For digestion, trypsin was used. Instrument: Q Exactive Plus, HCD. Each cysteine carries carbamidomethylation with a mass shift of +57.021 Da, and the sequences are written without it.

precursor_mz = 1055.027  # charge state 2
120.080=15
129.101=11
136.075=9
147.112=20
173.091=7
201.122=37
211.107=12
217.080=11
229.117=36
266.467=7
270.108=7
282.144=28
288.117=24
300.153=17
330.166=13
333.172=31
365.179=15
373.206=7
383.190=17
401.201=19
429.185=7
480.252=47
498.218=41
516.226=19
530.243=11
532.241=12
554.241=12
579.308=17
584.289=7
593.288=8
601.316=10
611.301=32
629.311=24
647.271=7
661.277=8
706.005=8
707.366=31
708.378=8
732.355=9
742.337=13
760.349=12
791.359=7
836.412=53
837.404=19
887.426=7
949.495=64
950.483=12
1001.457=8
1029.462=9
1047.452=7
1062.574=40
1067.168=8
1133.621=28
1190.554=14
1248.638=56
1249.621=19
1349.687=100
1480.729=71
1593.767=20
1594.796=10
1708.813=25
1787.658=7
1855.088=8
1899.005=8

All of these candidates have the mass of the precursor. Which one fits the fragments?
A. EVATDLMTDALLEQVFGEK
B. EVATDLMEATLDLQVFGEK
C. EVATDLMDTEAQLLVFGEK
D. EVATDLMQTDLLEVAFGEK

Candidate A: EVATDLMTDALLEQVFGEK.

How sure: 0.99
Peak identities:
imm(F): 120.080
y1-H2O: 129.101
y1: 147.112
int. AT: 173.091
a2: 201.122
b2-H2O: 211.107
int. TD: 217.080
b2: 229.117
int. ATD-H2O: 270.108
b3-H2O: 282.144
int. ATD: 288.117
b3: 300.153
int. TDL: 330.166
y3: 333.172
a4: 373.206
b4-H2O: 383.190
b4: 401.201
b5-H2O: 498.218
b5: 516.226
y5: 579.308
a6: 601.316
b6-H2O: 611.301
b6: 629.311
y6: 707.366
y13-NH3^2+: 732.355
b7-H2O: 742.337
b7: 760.349
y7: 836.412
y8: 949.495
b10: 1047.452
y9: 1062.574
y10: 1133.621
y11: 1248.638
y12: 1349.687
y13: 1480.729